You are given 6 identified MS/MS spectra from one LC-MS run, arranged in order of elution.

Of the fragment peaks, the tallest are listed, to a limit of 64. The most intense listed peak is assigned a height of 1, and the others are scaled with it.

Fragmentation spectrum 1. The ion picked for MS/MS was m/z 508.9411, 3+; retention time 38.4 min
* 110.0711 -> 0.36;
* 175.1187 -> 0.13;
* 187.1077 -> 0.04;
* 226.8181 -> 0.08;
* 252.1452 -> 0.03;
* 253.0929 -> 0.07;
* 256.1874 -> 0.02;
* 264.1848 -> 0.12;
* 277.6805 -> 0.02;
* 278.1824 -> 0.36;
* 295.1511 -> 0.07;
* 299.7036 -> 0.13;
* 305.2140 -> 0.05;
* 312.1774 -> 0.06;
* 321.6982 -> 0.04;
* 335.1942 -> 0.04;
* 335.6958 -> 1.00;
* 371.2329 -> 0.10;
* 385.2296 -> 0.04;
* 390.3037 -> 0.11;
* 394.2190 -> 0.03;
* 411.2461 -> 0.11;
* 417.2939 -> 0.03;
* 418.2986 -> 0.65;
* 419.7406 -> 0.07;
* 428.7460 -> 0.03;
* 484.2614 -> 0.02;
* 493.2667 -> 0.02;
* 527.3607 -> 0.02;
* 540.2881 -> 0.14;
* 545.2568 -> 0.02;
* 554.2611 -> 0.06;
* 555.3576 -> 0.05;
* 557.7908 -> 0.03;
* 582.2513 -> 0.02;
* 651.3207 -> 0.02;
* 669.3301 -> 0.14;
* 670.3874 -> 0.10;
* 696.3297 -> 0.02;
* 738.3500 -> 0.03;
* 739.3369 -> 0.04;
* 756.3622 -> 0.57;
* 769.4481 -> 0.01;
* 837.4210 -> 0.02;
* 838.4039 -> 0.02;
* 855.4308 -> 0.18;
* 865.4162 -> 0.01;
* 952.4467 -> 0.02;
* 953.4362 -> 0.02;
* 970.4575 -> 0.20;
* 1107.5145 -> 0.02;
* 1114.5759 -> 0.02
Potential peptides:
- (tmtpro)-LHDVSEEVHR: 0.99
Elemental formula: C59[13C]7H106N18[15N]2O21; Monoisotopic mass: 1523.8017 Da; Bonds covered: 9 of 9; Measured neutral mass: 1523.801 Da; Residues whose order the peaks leave open: none
Identified fragments: 110.0711 = imm(H), 175.1187 = y1, 187.1077 = int. VS, 253.0929 = int. HD, 278.1824 = b2(2+), 295.1511 = y2-17, 305.2140 = whole tag, 312.1774 = y2, 335.6958 = b3(2+), 385.2296 = b4(2+), 390.3037 = a1, 394.2190 = y3-17, 411.2461 = y3, 418.2986 = b1, 419.7406 = b5-18(2+), 428.7460 = b5(2+), 484.2614 = b6-18(2+), 493.2667 = b6(2+), 527.3607 = a2, 540.2881 = y4, 545.2568 = y9-18(2+), 554.2611 = y9(2+), 555.3576 = b2, 557.7908 = b7(2+), 651.3207 = y5-18, 669.3301 = y5, 670.3874 = b3, 738.3500 = y6-18, 739.3369 = y6-17, 756.3622 = y6, 769.4481 = b4, 837.4210 = y7-18, 838.4039 = y7-17, 855.4308 = y7, 952.4467 = y8-18, 953.4362 = y8-17, 970.4575 = y8, 1107.5145 = y9, 1114.5759 = b7

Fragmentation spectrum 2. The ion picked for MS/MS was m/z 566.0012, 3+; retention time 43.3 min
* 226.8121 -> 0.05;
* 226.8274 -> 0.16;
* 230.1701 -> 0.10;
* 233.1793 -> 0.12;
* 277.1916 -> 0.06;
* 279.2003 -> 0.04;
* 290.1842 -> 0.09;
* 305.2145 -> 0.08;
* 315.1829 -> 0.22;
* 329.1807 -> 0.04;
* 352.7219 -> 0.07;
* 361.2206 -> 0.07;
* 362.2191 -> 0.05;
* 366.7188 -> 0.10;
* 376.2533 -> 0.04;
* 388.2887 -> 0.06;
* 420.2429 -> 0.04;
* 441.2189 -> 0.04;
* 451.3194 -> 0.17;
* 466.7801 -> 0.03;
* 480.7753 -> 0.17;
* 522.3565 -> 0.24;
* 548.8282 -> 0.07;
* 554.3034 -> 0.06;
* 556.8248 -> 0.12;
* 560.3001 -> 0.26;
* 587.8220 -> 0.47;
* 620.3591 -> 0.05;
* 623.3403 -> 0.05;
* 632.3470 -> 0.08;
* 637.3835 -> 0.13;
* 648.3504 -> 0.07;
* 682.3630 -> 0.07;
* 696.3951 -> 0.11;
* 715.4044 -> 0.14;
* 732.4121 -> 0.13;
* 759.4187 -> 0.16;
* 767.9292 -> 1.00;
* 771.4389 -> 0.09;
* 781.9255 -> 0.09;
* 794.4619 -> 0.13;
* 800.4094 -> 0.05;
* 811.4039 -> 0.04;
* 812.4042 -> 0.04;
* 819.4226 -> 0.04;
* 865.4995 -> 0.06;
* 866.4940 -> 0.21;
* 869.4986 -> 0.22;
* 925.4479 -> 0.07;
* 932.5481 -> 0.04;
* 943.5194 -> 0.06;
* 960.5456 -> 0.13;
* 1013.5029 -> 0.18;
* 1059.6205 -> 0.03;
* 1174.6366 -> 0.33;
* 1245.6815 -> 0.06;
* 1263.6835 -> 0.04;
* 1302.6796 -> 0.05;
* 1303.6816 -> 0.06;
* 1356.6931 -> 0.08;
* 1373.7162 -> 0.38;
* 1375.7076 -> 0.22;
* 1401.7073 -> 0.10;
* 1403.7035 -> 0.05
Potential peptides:
- (tmtpro)-ARAEVEVDAK(tmtpro): 0.99
Elemental formula: C61[13C]14H128N16[15N]4O23; Monoisotopic mass: 1694.9812 Da; Bonds covered: 7 of 9; Measured neutral mass: 1694.982 Da; Residues whose order the peaks leave open: R2-E4
Identified fragments: 305.2145 = whole tag, 366.7188 = b4(2+), 376.2533 = b1, 451.3194 = y1, 480.7753 = b6(2+), 522.3565 = y2, 587.8220 = b8(2+), 620.3591 = y3-17, 623.3403 = b9(2+), 637.3835 = y3, 715.4044 = b4-17, 865.4995 = y5, 932.5481 = a6, 943.5194 = b6-17, 960.5456 = b6, 1059.6205 = b7, 1174.6366 = b8, 1245.6815 = b9

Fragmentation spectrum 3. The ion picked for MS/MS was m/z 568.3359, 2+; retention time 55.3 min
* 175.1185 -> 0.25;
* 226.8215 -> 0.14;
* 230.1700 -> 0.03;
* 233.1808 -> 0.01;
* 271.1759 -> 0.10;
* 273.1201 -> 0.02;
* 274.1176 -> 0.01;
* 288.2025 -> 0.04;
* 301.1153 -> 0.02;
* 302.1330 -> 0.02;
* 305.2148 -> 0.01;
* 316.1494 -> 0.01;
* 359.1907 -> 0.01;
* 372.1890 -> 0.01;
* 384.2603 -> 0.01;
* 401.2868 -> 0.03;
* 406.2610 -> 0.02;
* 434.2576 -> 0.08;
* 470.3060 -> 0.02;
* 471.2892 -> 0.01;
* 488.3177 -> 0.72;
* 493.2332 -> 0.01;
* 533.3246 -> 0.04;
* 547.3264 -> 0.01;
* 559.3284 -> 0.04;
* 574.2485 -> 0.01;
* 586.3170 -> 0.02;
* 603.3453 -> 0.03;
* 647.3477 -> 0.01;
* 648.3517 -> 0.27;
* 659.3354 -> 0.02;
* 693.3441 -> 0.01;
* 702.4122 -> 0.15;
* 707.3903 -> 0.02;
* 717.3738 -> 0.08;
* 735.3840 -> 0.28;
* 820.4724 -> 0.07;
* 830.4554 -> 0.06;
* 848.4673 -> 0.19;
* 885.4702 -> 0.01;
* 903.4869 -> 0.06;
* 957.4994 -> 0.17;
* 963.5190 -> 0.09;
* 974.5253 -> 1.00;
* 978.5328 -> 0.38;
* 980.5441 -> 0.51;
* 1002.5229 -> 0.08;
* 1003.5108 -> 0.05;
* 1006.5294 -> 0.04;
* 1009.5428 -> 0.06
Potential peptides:
- (tmtpro)-EVDSIIR: 0.99
Elemental formula: C43[13C]7H87N11[15N]2O16; Monoisotopic mass: 1134.6569 Da; Bonds covered: 6 of 6; Measured neutral mass: 1134.657 Da; Residues whose order the peaks leave open: none
Identified fragments: 175.1185 = y1, 271.1759 = y2-17, 288.2025 = y2, 302.1330 = int. VDS, 305.2148 = whole tag, 316.1494 = int. DSI, 384.2603 = y3-17, 401.2868 = y3, 406.2610 = a1, 434.2576 = b1, 470.3060 = y4-18, 471.2892 = y4-17, 488.3177 = y4, 533.3246 = b2, 559.3284 = precursor-18(2+), 586.3170 = y5-17, 603.3453 = y5, 648.3517 = b3, 702.4122 = y6, 707.3903 = a4, 717.3738 = b4-18, 735.3840 = b4, 820.4724 = a5, 830.4554 = b5-18, 848.4673 = b5

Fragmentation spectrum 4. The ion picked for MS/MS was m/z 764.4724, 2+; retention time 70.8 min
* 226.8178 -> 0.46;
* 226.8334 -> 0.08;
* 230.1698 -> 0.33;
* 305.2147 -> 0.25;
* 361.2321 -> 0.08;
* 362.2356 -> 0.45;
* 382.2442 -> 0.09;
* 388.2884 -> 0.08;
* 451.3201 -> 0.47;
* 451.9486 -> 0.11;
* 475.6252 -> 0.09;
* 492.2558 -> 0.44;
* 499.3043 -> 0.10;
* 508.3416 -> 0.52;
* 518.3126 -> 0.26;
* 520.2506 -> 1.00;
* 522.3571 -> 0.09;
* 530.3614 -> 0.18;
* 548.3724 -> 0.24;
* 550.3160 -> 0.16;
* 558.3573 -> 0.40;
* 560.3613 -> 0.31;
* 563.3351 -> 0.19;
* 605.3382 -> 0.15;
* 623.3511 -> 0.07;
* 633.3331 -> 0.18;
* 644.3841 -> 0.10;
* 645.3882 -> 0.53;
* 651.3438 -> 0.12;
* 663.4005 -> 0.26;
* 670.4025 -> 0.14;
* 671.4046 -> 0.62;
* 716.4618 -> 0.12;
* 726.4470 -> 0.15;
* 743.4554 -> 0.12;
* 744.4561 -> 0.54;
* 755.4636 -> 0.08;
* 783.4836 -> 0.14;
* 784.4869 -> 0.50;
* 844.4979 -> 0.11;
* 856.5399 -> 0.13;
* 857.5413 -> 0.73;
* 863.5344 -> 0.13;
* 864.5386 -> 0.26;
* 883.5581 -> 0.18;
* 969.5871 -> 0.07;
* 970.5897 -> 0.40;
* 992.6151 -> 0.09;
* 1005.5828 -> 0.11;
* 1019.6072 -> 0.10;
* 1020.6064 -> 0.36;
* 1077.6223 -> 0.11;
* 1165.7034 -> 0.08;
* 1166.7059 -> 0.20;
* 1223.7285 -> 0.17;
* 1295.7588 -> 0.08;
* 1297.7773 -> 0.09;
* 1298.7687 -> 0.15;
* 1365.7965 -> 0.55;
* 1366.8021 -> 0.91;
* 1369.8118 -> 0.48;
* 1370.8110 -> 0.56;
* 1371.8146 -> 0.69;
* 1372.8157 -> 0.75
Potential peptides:
- (tmtpro)-GPVSVLYGK(tmtpro): 0.99
Elemental formula: C59[13C]14H120N12[15N]4O18; Monoisotopic mass: 1526.9318 Da; Bonds covered: 7 of 8; Measured neutral mass: 1526.930 Da; Residues whose order the peaks leave open: P2-V3
Identified fragments: 305.2147 = whole tag, 362.2356 = b1, 451.3201 = y1, 508.3416 = y2, 530.3614 = a3, 558.3573 = b3, 645.3882 = b4, 671.4046 = y3, 716.4618 = a5, 726.4470 = b5-18, 744.4561 = b5, 755.4636 = precursor-18(2+), 784.4869 = y4, 857.5413 = b6, 883.5581 = y5, 970.5897 = y6, 992.6151 = a7, 1020.6064 = b7, 1077.6223 = b8, 1166.7059 = y8

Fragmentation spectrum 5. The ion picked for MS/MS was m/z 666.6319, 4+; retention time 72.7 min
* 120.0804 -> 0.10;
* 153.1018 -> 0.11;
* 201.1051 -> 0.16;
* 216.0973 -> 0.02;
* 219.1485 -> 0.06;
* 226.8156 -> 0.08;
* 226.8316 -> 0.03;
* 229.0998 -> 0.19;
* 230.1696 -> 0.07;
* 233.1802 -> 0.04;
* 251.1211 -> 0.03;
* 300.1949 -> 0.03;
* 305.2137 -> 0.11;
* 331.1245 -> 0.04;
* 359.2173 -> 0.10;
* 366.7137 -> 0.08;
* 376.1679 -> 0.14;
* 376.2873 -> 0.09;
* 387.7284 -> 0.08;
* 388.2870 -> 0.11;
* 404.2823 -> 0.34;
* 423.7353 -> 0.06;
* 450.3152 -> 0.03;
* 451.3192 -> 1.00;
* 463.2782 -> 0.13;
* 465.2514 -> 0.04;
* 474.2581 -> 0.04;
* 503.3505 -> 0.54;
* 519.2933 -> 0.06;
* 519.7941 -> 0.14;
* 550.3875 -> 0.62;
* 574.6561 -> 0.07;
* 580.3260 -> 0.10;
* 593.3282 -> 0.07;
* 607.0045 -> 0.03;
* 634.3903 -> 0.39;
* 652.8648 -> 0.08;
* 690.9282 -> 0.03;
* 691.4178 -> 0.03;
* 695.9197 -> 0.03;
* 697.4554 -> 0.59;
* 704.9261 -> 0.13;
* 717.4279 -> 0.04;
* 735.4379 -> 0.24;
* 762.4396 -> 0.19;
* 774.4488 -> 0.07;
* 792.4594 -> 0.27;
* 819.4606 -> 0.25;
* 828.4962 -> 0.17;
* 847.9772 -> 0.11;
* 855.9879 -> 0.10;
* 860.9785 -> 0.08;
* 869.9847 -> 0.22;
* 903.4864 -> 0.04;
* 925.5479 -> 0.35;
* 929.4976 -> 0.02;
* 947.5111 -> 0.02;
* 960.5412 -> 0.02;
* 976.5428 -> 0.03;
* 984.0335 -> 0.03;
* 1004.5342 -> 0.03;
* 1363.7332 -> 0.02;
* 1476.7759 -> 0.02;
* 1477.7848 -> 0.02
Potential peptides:
- (tmtpro)-VVMTGPSK(tmtpro)DNTPMFVK(tmtpro): 0.99
Elemental formula: C101[13C]21H202N22[15N]6O32S2; Monoisotopic mass: 2662.5008 Da; Bonds covered: 14 of 15; Measured neutral mass: 2662.498 Da; Residues whose order the peaks leave open: P6-S7
Identified fragments: 120.0804 = imm(F), 201.1051 = int. PM-28, 216.0973 = int. NT, 229.0998 = int. PM, 305.2137 = whole tag, 331.1245 = int. DNT, 376.1679 = int. PMF, 376.2873 = a1, 404.2823 = b1, 451.3192 = y1, 463.2782 = y5(2+), 503.3505 = b2, 550.3875 = y2, 634.3903 = b3, 695.9197 = b8-18(2+), 697.4554 = y3, 704.9261 = b8(2+), 717.4279 = b4-18, 735.4379 = b4, 762.4396 = b9(2+), 774.4488 = b5-18, 792.4594 = b5, 819.4606 = b10(2+), 828.4962 = y4, 860.9785 = b11-18(2+), 869.9847 = b11(2+), 925.5479 = y5, 947.5111 = int. PSK(tmtpro)DNT, 976.5428 = b7, 984.0335 = b13(2+)

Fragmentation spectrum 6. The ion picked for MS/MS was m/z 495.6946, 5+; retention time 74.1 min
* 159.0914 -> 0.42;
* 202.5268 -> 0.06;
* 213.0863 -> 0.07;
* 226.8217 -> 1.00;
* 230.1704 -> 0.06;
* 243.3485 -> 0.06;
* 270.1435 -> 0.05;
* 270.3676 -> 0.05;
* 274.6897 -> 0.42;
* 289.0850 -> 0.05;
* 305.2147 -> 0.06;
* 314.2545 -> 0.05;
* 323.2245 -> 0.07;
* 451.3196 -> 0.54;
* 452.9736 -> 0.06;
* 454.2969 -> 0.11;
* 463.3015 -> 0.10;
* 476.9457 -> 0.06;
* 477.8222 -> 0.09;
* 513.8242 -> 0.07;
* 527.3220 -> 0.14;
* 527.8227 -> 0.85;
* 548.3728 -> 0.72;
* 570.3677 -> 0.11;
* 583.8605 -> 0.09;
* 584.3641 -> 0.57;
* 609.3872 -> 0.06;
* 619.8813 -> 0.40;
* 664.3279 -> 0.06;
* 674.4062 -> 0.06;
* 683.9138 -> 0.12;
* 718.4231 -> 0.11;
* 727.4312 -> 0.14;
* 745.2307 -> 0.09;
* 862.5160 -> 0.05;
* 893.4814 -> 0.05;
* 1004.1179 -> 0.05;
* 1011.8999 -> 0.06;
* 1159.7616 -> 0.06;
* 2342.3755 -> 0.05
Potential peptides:
- (tmtpro)-K(tmtpro)TSELAQSLSSWPK(tmtpro): 0.99
Elemental formula: C93[13C]21H187N21[15N]6O32; Monoisotopic mass: 2473.4362 Da; Bonds covered: 8 of 13; Measured neutral mass: 2473.437 Da; Residues whose order the peaks leave open: K1-S3, L9-W12
Identified fragments: 159.0914 = imm(W), 274.6897 = y2(2+), 305.2147 = whole tag, 451.3196 = y1, 454.2969 = b3-18(2+), 463.3015 = b3(2+), 527.8227 = b4(2+), 548.3728 = y2, 584.3641 = b5(2+), 619.8813 = b6(2+), 683.9138 = b7(2+), 718.4231 = b8-18(2+), 727.4312 = b8(2+)

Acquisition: The proteins underwent trypsin digestion. Acquisition instrument: Orbitrap Fusion Lumos.